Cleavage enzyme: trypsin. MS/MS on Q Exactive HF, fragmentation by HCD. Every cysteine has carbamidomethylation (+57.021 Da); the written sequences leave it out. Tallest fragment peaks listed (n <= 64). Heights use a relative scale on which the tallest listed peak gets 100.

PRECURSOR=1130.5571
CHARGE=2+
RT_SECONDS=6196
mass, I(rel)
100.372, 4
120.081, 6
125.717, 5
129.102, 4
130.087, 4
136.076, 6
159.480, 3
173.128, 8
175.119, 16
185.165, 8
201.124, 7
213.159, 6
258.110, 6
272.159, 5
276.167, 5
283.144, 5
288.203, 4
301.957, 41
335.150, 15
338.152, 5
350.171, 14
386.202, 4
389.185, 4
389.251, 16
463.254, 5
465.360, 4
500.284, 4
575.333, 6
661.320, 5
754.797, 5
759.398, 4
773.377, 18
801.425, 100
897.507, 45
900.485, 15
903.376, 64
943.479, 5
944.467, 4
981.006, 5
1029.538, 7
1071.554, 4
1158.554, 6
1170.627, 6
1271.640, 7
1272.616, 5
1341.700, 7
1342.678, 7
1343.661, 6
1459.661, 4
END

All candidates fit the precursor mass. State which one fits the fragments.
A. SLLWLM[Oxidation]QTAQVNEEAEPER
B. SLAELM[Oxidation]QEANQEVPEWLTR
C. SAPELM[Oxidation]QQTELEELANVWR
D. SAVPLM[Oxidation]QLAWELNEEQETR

The answer is B, SLAELM[Oxidation]QEANQEVPEWLTR. Matches (b and y ions) = 3 for A, 13 for B, 1 for C and 2 for D.

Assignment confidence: strong, 90%
Fragment annotation: a2 = 173.128, y1 = 175.119, b2 = 201.124, b3 = 272.159, y2 = 276.167, LM[Oxidation]Q internal = 389.185, y3 = 389.251, y4 = 575.333, b6 = 661.320, y6 = 801.425, y7 = 900.485, y8 = 1029.538, y10 = 1271.640, y11 = 1342.678, b13 = 1459.661